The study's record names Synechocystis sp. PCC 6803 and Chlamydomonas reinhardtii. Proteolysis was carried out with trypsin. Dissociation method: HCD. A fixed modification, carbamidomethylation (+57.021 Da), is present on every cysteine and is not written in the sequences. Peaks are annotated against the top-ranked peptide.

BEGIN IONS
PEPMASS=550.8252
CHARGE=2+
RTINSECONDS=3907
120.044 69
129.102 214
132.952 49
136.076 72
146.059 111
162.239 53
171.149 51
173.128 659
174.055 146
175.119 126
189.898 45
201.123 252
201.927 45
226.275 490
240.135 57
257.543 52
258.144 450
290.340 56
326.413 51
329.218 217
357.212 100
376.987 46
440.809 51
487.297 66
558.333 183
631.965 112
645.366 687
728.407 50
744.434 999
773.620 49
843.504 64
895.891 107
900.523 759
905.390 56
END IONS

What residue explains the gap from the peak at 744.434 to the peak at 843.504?
They sit 99.070 apart, and that matches valine (V) (residue mass 99.068).

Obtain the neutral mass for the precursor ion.
Neutral mass = 2 × (m/z − 1.00728) = 1099.636 Da.

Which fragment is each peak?
173.128 a2
175.119 y1
201.123 b2
240.135 b3-H2O
258.144 b3
329.218 a4
357.212 b4
487.297 y4
558.333 y5
645.366 y6
744.434 y7
843.504 y8
900.523 y9

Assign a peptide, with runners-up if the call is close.
SLGVVSAALQR
Certainty: near certain

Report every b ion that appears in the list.
b2, b3 and b4.